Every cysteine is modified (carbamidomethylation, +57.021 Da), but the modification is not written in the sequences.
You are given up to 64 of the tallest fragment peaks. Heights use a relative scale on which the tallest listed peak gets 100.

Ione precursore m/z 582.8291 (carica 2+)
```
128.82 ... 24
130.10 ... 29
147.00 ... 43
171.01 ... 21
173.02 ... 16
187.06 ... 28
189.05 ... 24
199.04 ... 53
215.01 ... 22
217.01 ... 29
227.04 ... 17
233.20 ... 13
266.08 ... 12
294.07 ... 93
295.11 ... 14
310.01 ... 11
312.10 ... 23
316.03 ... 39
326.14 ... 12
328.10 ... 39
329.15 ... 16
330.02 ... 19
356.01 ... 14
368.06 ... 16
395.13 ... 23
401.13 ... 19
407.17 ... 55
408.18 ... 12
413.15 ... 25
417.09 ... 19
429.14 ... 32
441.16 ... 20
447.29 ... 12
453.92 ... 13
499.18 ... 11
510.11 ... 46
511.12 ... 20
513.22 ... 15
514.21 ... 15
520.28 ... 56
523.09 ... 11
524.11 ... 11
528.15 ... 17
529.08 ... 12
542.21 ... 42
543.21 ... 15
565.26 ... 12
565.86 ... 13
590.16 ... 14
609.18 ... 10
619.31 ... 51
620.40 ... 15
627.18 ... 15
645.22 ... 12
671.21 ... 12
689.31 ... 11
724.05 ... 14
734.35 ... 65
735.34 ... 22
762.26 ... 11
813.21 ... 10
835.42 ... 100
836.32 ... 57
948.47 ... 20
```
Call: ESLTDVLLFK, probability 99%
Molecular formula: C54H89N11O17 | Monoisotopic mass: 1163.6438 Da | Intensity explained: 51% | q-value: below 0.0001 | Species: Trichodesmium erythraeum | Precursor neutral mass: 1163.644 Da | Order not shown by the fragments: E1-S2
Fragment matches:
y7	835.42
y2	294.07
y6	734.35
y7 isotope	836.32
y4	520.28
y3	407.17
b2-H2O	199.04
y5	619.31
y1	147.00
b2	217.01
b4-H2O	413.15
a2	189.05
b3-H2O	312.10
y6 isotope	735.34
y8	948.47
b3	330.02
b5-H2O	528.15
b6-H2O	627.18
y5 isotope	620.40
y3 isotope	408.18
b6	645.22

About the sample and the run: This one is from Trichodesmium erythraeum IMS101. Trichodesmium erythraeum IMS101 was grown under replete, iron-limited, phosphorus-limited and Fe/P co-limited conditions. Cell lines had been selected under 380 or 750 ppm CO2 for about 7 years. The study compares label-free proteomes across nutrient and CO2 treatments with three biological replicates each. Sample conditions: strain: IMS101. Proteins were cut into peptides with trypsin. MS used: Orbitrap Fusion. MS2 resolution: low (0.5 m/z tolerance).